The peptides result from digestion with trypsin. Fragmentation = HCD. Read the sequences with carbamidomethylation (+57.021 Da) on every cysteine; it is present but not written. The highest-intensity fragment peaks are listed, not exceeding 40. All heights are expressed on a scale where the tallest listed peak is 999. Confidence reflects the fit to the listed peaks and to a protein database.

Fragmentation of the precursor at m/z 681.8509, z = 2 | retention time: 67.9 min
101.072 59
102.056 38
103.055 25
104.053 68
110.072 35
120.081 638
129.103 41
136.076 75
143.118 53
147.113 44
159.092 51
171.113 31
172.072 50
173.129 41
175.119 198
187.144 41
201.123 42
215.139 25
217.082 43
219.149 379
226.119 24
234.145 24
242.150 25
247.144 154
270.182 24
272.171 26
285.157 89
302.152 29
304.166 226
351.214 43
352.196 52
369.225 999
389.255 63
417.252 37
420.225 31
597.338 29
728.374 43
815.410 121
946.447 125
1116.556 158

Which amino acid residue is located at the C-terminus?
Arginine, symbol R.

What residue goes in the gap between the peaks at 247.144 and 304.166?
The two peaks differ by 57.022; this matches glycine (G), residue mass 57.021.

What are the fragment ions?
y1 (175.119); y2 (272.171); y3 (369.225); y5 (597.338); y6 (728.374); y7 (815.410); y8 (946.447); y10 (1116.556); b2 (247.144); b3 (304.166); b4 (417.252); y3-18 (351.214); y3-17 (352.196); a2 (219.149); a4 (389.255); internal GL-28 (143.118); internal GL (171.113); internal VGL (270.182); internal GLM (302.152); M immonium (104.053); F immonium (120.081)

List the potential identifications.
FVGLMSMIDPPR
Match probability: 99%
Close rivals: n/a